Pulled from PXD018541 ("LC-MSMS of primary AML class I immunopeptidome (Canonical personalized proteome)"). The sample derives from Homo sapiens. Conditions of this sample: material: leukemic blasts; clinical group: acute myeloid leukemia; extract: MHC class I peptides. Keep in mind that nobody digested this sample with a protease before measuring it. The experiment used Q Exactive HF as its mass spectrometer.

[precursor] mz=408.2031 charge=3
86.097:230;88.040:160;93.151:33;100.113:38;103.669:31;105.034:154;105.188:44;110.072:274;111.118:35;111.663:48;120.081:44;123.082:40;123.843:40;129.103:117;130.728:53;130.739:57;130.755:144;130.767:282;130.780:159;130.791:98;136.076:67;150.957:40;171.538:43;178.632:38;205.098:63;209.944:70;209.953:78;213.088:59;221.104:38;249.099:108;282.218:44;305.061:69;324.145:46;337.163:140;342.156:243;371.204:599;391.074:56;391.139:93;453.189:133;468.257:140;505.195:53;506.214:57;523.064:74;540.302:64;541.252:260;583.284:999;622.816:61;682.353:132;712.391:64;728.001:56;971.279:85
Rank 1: RVDPDVAQHW 0.99
Modified residues: none; Molecular formula: C54H79N17O16; Theoretical neutral mass: 1221.5891 Da; Bonds covered: 6 of 9; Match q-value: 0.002; Precursor neutral mass: 1221.587 Da; Stretches of unproven order: R1-D3, A7-Q8
Assignments: 205.10: y1, 342.16: y2, 541.25: y4, 371.20: b3, 468.26: b4, 583.28: b5, 682.35: b6, 324.15: y2-H2O, 453.19: y3-NH3, 120.08: b2-NH3(2+), 213.09: internal DP, 337.16: internal AQH, 88.04: imm. D, 110.07: imm. H